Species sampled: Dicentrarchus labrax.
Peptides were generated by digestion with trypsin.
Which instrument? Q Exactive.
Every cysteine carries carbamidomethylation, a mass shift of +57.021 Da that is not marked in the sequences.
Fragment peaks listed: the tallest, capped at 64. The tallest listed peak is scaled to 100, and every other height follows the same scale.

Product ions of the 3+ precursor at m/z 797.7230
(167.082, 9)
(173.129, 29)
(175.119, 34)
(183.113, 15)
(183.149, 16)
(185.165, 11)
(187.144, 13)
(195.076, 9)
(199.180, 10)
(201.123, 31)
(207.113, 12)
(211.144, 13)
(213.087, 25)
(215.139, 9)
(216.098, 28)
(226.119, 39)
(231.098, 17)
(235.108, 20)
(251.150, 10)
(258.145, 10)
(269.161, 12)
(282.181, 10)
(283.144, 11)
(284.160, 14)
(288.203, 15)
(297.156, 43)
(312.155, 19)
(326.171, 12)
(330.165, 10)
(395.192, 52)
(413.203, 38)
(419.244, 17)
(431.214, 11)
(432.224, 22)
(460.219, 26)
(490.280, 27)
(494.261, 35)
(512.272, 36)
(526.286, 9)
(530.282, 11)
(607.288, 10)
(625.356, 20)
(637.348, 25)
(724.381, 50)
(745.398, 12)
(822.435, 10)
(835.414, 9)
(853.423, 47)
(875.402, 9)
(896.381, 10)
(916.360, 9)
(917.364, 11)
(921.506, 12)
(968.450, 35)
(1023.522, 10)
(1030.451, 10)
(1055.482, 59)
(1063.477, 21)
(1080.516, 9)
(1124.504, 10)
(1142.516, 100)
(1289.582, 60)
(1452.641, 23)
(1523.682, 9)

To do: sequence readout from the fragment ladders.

Precursor m/z 797.7230, charge 3+, neutral mass 2390.147 Da.

Reading the y ions from the C-terminus, with water plus a proton (19.018) as the start:
y1 175.119: +156.101 = R
y2 288.203: +113.084 = L/I
y3 419.244: +131.041 = M
y4 490.280: +71.036 = A
y5 637.348: +147.068 = F
y6 724.381: +87.033 = S
y7 853.423: +129.042 = E
y8 968.450: +115.027 = D
y9 1055.482: +87.032 = S
y10 1142.516: +87.034 = S
y11 1289.582: +147.066 = F
y12 1452.641: +163.059 = Y
y13 1523.682: +71.041 = A
Step from the final y ion to the whole peptide (MH+): 867.47 = a gap (residues unknown)

We read the b series from the N-terminus, starting from a proton (1.007):
b2 231.098: +230.091 = a gap, perhaps E + T, or M + V
b3 330.165: +99.067 = V
b4 431.214: +101.049 = T
b5 530.282: +99.068 = V

The complement of y 1523.682 lies 338.20 from b 530.282: a gap (residues unknown)

Together the steps give [230.091 Da]VTV[338.20 Da]AYFSSDESFAMLR, with each open stretch written as its mass. L is written for L/I.

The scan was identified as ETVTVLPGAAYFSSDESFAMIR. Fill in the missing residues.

230.091 Da is ET, whose residues add up to 230.090.
338.20 Da is LPGA, whose residues add up to 338.195.
Total: 2390.146 Da calculated, 2390.147 Da from the precursor.

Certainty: 0.99
Peak assignments: y1+ = 175.12, y2+ = 288.20, y3+ = 419.24, y4+ = 490.28, y5+ = 637.35, y6+ = 724.38, y7+ = 853.42, y8+ = 968.45, y9+ = 1055.48, y10+ = 1142.52, y11+ = 1289.58, y12+ = 1452.64, y13+ = 1523.68, b2+ = 231.10, b3+ = 330.17, b4+ = 431.21, b5+ = 530.28, y7-H2O+ = 835.41, y10-H2O+ = 1124.50, b2-H2O+ = 213.09, b3-H2O+ = 312.16, b4-H2O+ = 413.20, b5-H2O+ = 512.27, b6-H2O+ = 625.36, b10-H2O+ = 921.51, internal TV-CO = 173.13, internal TV-H2O = 183.11, internal LP-CO = 183.15, internal TV = 201.12, internal AY-CO = 207.11, internal LP = 211.14, internal PGA = 226.12, internal AY = 235.11, internal PGAA = 297.16, internal PGAAY = 460.22, internal PGAAYF = 607.29